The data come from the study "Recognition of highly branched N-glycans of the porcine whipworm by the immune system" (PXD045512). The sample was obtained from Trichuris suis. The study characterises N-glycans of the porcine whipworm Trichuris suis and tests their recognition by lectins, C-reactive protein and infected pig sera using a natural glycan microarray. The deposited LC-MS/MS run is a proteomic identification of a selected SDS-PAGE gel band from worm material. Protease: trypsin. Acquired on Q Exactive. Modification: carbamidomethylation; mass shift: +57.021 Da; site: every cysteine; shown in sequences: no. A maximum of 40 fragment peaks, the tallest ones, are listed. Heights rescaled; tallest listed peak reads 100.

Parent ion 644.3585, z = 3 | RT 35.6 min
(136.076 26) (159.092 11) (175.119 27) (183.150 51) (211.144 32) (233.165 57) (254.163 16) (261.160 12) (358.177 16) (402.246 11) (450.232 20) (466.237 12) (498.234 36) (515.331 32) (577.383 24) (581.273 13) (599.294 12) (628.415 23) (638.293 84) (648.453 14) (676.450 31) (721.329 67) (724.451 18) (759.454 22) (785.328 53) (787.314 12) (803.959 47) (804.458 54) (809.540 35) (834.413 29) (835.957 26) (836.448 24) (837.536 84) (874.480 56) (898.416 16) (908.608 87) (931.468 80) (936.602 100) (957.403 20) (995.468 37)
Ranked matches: {"FIPRPLLVPLM(ox)GMTSSR": "99%"}
Precursor mass error: +0.2 ppm; Share of listed intensity explained: 82%; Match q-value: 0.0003; From protein: Strictosidine synthase conserved region domain-containing protein (M513_07435, A0A085NCC8); Observed mass: 1930.054 Da; Order not fixed by the main ion series: F1-I2, P3-L6, T14-S16
Peaks accounted for:
ion	m/z
b8	936.60
a8	908.61
b7	837.54
y6	638.29
y9-CH4SO	931.47
y7-CH4SO	721.33
a2	233.17
y15-CH4SO²⁺+i	804.46
y7	785.33
internal IP-CO	183.15
y15-CH4SO²⁺	803.96
y9	995.47
y9²⁺	498.23
a7	809.54
internal IP	211.14
internal PRPLLV	676.45
y8-CH4SO	834.41
y1	175.12
y15²⁺	835.96
internal PRPLL	577.38
y4	450.23
b6	724.45
internal PR	254.16
y8	898.42
internal PLM(ox)	358.18
y5	581.27
b2	261.16
y9-CH4SO²⁺	466.24